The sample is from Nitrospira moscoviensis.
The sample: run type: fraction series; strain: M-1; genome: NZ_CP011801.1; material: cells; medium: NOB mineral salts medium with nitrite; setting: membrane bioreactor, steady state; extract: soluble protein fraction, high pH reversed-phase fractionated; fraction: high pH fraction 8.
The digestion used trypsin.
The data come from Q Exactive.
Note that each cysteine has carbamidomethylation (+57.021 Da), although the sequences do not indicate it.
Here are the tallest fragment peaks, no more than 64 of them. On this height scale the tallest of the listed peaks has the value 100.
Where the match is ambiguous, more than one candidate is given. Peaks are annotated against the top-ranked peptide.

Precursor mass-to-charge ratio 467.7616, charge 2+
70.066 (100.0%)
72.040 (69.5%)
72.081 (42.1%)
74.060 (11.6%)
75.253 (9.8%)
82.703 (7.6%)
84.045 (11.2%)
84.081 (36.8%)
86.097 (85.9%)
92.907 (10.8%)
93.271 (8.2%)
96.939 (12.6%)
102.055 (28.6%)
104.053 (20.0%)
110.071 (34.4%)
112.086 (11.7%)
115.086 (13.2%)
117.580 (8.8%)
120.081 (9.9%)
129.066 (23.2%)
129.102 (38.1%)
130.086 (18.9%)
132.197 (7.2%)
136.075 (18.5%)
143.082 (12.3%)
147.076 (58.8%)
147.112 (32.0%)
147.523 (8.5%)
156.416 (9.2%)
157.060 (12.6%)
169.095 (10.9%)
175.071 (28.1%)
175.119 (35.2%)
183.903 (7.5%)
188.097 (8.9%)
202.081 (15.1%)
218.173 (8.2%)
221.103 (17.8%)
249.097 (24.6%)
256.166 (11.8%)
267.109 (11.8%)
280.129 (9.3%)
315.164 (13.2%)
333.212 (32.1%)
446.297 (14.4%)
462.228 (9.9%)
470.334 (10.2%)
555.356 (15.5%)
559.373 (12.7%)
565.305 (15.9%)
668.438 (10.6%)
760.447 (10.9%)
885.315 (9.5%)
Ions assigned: 147.11 [y1 +K], 333.21 [y3 +SV], 446.30 [y4 +L], 559.37 [y5 +I], 760.45 [y7 +SN], 175.07 [b2 +SS], 129.10 [y1-H2O], 130.09 [y1-NH3], 157.06 [b2-H2O], 147.08 [a2], 315.16 [SNI internal], 72.08 [V immonium], 84.08 [K-NH3 immonium], 86.10 [L/I immonium]
Top hit: SSSNILSVK
Certainty: firm, 99%
Mods: none | Molecular formula: C39H71N11O15 | Monoisotopic mass: 933.5131 Da | Error: -4.8 ppm | Explained intensity: 39% | Bond coverage: 5 of 8 | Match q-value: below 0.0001 | Precursor neutral mass: 933.509 Da | Stretches of unproven order: S3-N4, S7-V8